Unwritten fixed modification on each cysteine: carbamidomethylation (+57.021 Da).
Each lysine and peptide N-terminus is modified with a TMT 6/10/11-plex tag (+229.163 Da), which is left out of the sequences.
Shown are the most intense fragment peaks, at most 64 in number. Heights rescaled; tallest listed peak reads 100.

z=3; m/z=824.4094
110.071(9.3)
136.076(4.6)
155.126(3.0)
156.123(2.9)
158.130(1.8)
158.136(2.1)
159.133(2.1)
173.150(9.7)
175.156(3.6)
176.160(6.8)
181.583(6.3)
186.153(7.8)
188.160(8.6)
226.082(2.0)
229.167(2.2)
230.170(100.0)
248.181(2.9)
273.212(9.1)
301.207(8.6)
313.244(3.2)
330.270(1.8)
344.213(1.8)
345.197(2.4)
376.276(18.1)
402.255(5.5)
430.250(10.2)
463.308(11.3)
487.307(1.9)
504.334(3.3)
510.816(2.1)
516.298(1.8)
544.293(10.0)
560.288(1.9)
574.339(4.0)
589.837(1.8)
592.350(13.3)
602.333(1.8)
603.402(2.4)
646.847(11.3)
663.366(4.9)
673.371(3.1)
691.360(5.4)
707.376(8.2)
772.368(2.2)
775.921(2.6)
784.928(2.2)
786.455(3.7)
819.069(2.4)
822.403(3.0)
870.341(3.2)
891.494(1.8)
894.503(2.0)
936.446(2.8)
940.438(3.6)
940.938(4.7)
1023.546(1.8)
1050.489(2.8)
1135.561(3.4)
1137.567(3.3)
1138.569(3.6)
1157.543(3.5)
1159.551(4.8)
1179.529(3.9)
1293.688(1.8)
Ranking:
1) AENFKEDENNDDESK 0.99
Modifications: only the fixed ones | Formula: C95[13C]12H166N23[15N]3O40 | Calculated monoisotopic mass: 2470.2068 Da | Error: -0.2 ppm | Share of listed intensity explained: 63% | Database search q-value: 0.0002 | Source protein: Bifunctional glucose-6-phosphate 1-dehydrogenase/6-phosphogluconolactonase (GluPho, Q8IKU0) | Species: Plasmodium falciparum
Fragment ions: y1 at 376.276, y2 at 463.308, y3 at 592.350, y4 at 707.376, y5 at 822.403, y6 at 936.446, y7 at 1050.489, y8 at 1179.529, b1 at 301.207, b2 at 430.250, b3 at 544.293, b4 at 691.360, b7++ at 646.847, b12++ at 940.438, y3-H2O at 574.339, a1 at 273.212, a2 at 402.255, a3 at 516.298, a4 at 663.366, KED internal at 602.333, tag ion at 230.170, b12++ iso1 at 940.938

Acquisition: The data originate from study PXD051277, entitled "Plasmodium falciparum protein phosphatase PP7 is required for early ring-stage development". This sample is of Plasmodium falciparum 3D7 origin. The study examines the role of the calcium-dependent phosphatase PP7 in asexual blood-stage Plasmodium falciparum using a rapamycin-inducible DiCre gene disruption line. Schizonts from vehicle (DMSO) and rapamycin-treated PP7-HA:loxP parasites (five replicates each) were pooled into one TMT10plex set for phosphoproteomics, so each run mixes both conditions. Sample conditions: strain: 3D7 DiCre PP7-HA:loxP; material: schizonts (saponin-lysed parasite pellet); medium: RPMI 1640 with Albumax II in human erythrocytes; extract: SMOAC phosphopeptide enrichment, basic reversed-phase fractionation; tmt channels: vehicle (DMSO) vs rapamycin-induced PP7 disruption, 5 each; fraction: fraction 4. Protease for the digest: trypsin. The instrument in this experiment was Orbitrap Eclipse; ions were fragmented by HCD.